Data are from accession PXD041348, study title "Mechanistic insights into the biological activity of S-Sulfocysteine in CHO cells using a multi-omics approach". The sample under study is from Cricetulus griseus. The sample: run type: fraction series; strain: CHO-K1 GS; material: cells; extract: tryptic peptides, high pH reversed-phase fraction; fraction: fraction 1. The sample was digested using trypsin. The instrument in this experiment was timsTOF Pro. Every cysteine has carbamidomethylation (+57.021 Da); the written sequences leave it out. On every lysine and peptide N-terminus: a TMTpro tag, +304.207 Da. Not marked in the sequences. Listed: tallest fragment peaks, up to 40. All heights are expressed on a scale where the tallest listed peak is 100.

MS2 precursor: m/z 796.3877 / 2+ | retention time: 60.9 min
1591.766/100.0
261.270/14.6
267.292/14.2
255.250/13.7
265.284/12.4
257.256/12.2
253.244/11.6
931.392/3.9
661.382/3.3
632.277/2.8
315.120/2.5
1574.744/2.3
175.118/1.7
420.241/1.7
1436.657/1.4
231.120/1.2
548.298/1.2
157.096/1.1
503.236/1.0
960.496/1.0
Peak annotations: 175.118 y1, 420.241 b1, 503.236 y4, 548.298 b2, 632.277 y5, 661.382 b3, 931.392 y8, 960.496 b6, 1591.766 prec
Match: DQLPSDEACPR - 0.90
Calculated mass: 1590.7633 Da | Precursor mass error: -1.5 ppm | Share of listed intensity explained: 57% | Neutral mass: 1590.761 Da | Residues the ladder does not order: P4-D6, A8-P10